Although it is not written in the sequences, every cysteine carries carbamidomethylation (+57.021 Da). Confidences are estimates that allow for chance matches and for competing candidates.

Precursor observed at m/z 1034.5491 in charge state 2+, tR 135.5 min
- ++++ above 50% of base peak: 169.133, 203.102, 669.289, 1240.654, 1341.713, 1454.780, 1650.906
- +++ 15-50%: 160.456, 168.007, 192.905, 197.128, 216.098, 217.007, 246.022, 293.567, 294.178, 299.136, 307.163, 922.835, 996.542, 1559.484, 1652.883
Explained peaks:
294.178	y_2 +FK
1240.654	y_10
1341.713	y_11 +T
1454.780	y_12 +L
1650.906	y_14 +PV
203.102	b_2 +TT
169.133	internal-PV-CO
197.128	internal-PV
216.098	internal-SQ
Proposed peptide: TTSQPVLTSQQIETIFFK
Confidence: 90%
PTMs: none
Chemical formula: C94H150N22O30
Calculated mass: 2067.0888 Da
Precursor error: -2.5 ppm
Explained intensity: 53%
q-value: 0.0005
Taxon: Homo sapiens
Precursor neutral mass: 2067.084 Da
Termini: one end was not made by the enzyme

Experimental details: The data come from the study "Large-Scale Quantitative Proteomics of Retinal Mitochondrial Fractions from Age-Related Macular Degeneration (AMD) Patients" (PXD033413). The sample originates from Homo sapiens. The sample: material: retinal pigment epithelium, organelle-enriched fraction; clinical group: early AMD (Minnesota Grading System stage 2). The peptides result from digestion with trypsin. MS used: Orbitrap Fusion Lumos.